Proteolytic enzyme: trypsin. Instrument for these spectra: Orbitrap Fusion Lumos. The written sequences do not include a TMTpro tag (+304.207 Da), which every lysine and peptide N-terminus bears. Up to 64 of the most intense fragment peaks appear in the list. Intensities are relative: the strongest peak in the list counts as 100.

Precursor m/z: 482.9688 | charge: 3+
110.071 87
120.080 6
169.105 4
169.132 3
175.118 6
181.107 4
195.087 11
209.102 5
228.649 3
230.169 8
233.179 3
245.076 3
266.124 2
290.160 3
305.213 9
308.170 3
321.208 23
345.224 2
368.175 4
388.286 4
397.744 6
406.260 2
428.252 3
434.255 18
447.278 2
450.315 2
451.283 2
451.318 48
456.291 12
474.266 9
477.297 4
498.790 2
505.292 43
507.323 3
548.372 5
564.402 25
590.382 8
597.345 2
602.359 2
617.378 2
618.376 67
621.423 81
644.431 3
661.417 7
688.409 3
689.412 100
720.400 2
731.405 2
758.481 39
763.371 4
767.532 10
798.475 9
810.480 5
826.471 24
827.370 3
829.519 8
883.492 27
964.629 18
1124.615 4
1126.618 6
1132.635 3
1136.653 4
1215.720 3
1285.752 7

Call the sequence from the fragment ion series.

Precursor record: m/z 482.9688 | charge 3+ | neutral mass 1445.885 Da.

Here is the y series, read from the C-terminus and starting from water plus a proton (19.018):
y1 451.318: +432.300 = K(+304.21)
y2 564.402: +113.084 = L/I
y3 621.423: +57.021 = G
y4 758.481: +137.058 = H
y5 829.519: +71.038 = A
From the last y ion to the whole peptide (MH+): 617.37 = a stretch that the mass alone does not identify

b series, read from the N-terminus, beginning at a proton (1.007):
b1 434.255: +433.248 = maybe E, after taking off the terminal +304.21
b2 505.292: +71.037 = A
b3 618.376: +113.084 = L/I
b4 689.412: +71.036 = A
b5 826.471: +137.059 = H
b6 883.492: +57.021 = G
Beyond the last b ion, up to the whole peptide (MH+, less water): 545.39 = a gap that fits K(+304.21) + L/I (order open)

Together the steps give (433.248 Da)ALAHGLK, with each open stretch written as its mass. L = Leu or Ile.

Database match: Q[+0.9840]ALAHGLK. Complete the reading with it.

- [+304.2071]-Q[+0.9840]: calculated 433.250, observed 433.248
Whole peptide: calculated 1445.885 Da, measured 1445.885.

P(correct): 99%
Annotated peaks: {"110.071": "immonium H", "181.107": "int(AH-CO)", "195.087": "int(HG)", "209.102": "int(AH)", "266.124": "int(AHG)", "305.213": "tag ion", "308.170": "int(HGL)", "406.260": "a1", "434.255": "b1", "451.318": "y1", "477.297": "p-NH3+++", "498.790": "b7++", "505.292": "b2", "507.323": "y7++", "564.402": "y2", "590.382": "a3", "618.376": "b3", "621.423": "y3", "661.417": "a4", "689.412": "b4", "758.481": "y4", "798.475": "a5", "826.471": "b5", "829.519": "y5", "883.492": "b6"}